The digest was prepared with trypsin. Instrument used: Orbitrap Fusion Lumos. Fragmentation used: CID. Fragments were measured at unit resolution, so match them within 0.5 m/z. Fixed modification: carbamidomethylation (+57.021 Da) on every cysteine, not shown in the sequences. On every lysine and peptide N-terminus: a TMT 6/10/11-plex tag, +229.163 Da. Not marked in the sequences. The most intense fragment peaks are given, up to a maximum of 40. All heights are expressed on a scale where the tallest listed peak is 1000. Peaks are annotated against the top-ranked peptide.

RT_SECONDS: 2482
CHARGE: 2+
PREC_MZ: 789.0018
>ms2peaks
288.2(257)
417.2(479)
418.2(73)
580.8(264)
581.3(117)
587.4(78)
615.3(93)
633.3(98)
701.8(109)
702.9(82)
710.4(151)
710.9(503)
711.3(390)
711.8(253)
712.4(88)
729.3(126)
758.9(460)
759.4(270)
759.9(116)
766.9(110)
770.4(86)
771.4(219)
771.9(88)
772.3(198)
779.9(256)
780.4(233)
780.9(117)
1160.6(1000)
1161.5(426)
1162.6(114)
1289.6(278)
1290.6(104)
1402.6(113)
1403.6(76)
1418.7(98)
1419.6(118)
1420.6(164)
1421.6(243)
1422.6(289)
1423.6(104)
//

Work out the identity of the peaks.
288.2 is y2+; 417.2 is y3+; 418.2 is y3+ isotope; 580.8 is b4++; 587.4 is b1+; 615.3 is y5-H2O+; 633.3 is y5+; 779.9 is p-H2O++; 1160.6 is b4+; 1161.5 is b4+ isotope; 1289.6 is b5+; 1290.6 is b5+ isotope; 1402.6 is b6+; 1403.6 is b6+ isotope

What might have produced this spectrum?
KKTDELR
Estimated confidence: highly likely
Other contenders: none

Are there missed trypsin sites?
Missed cleavage count: 2; located after K1 and K2.

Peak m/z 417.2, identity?
Ion y3+ is the peak at m/z 417.2: the last 3 residues (ELR), charge 1+.

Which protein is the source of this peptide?
Protein DEK (DEK, P35659, Homo sapiens), residues 101 to 107; it is shared, with other genes numbering 1.